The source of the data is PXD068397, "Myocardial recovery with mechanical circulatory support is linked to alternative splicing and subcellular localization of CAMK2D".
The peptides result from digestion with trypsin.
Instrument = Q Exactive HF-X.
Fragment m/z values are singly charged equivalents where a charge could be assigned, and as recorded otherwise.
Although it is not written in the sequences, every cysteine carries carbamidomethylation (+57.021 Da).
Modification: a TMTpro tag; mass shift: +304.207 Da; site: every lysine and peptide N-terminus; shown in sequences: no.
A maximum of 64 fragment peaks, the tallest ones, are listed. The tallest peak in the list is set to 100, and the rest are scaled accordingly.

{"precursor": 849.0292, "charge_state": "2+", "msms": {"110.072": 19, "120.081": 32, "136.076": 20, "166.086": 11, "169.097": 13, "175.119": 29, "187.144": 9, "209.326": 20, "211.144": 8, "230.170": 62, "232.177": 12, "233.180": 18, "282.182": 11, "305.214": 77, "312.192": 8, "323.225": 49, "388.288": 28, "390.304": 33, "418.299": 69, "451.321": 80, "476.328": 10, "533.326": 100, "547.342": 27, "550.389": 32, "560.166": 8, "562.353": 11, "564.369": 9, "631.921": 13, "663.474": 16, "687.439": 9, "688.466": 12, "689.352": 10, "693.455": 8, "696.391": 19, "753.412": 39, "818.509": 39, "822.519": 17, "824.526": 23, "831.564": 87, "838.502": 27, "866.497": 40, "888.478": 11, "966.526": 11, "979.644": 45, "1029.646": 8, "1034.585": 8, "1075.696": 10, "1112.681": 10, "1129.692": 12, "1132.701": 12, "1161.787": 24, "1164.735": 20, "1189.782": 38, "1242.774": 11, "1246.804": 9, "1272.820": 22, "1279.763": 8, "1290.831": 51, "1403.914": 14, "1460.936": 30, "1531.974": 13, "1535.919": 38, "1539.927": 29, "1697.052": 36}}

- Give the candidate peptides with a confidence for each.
  LN[Deamidated]YGIPAIVK (0.99)

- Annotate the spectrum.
  533.326 is b2; 831.564 is y5; 451.321 is y1; 305.214 is cleaved tag; 418.299 is b1; 866.497 is b5; 753.412 is b4; 1697.052 is prec; 390.304 is a1; 550.389 is y2; 838.502 is a5; 1164.735 is y8; 136.076 is immonium Y; 696.391 is b3; 663.474 is y3; 282.182 is internal IPA; 1279.763 is y9; 1034.585 is b7

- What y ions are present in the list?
  y1, y2, y3, y5, y8 and y9.